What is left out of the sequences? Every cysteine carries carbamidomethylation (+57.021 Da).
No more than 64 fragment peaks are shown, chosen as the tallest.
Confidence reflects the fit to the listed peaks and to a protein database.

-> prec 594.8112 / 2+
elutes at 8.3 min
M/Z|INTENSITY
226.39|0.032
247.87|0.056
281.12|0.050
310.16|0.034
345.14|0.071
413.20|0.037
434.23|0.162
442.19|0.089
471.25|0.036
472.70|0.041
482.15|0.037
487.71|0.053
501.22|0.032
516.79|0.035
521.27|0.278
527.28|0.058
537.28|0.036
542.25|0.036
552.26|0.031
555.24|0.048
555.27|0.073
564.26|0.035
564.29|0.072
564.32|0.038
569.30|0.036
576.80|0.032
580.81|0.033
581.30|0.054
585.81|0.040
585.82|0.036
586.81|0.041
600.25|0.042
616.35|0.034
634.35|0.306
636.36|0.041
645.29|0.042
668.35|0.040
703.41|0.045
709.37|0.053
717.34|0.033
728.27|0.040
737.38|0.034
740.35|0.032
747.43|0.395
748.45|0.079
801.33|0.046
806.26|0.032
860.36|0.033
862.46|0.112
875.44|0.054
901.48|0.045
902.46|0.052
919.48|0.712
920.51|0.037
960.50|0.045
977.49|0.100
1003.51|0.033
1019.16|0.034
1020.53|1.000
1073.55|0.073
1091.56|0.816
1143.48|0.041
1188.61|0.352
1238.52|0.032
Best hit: PATGDLLSTGTR
Posterior probability: 0.99
PTMs: none
Formula: C49H85N15O19
Calculated mass: 1187.6146 Da
Precursor mass error: -5.7 ppm
Peptide ends: one end was not made by the enzyme
Explained peaks:
345.14	int ATGD
434.23	y4
442.19	b5
521.27	y5
527.28	a6
537.28	y11-H2O 2+
555.27	b6
585.81	p-H2O 2+
616.35	y6-H2O
634.35	y6
668.35	b7
737.38	b8-H2O
747.43	y7
862.46	y8
902.46	y9-NH3
919.48	y9
1003.51	y10-NH3
1020.53	y10
1073.55	y11-H2O
1091.56	y11
1188.61	p

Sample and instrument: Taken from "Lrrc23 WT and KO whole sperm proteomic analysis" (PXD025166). Taxonomy: Mus musculus. Recorded for this sample: material: sperm; genotype: Lrrc23 knockout; extract: urea lysate, trypsin digest. Proteolysis was carried out with trypsin. The spectra were recorded on timsTOF Pro.